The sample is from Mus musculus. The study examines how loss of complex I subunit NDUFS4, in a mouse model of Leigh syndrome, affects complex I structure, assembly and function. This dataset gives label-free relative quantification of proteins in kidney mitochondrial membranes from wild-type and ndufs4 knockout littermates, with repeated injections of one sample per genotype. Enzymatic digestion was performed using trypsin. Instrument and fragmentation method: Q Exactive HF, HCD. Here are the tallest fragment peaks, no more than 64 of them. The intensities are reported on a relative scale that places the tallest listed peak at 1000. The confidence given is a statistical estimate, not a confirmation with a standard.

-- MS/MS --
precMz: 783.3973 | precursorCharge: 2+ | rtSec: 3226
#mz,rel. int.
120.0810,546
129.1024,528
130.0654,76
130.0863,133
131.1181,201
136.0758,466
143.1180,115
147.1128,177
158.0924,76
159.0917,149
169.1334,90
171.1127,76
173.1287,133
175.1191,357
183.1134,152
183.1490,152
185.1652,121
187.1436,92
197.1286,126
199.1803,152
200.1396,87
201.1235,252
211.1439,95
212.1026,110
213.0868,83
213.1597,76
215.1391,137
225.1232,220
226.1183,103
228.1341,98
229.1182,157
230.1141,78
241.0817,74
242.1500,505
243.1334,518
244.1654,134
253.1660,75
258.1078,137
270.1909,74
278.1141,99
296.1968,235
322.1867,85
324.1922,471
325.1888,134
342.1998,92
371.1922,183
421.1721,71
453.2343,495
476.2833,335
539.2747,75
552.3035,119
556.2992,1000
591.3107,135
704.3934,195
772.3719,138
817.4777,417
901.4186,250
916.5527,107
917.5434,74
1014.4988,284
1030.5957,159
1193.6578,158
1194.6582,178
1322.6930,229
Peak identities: 120.0810 (imm(F)), 158.0924 (y1-NH3), 175.1191 (y1), 183.1134 (a2), 296.1968 (a3), 322.1867 (y2), 324.1922 (b3), 342.1998 (int. VIE), 453.2343 (b4), 539.2747 (y4-NH3), 552.3035 (b5), 556.2992 (y4), 772.3719 (y6), 901.4186 (y7), 1014.4988 (y8)
Top candidate: (-17.03)-QVIEVLETDPHFR, probability 0.90
PTMs: cyclisation to pyroglutamate on the N-terminus; Formula: C71H108N18O22; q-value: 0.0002; Precursor neutral mass: 1564.780 Da; Order taken from the database: Q1-I3, T8-D9, P10-H11
Likely interfering peptide: IQEYNVLLDTLSR (2+), giving 242.1500 (b2), 371.1922 (b3), 476.2833 (y4), 591.3107 (y5), 704.3934 (y6), 817.4777 (y7), 916.5527 (y8), 1030.5957 (y9), 1193.6578 (y10), 1322.6930 (y11)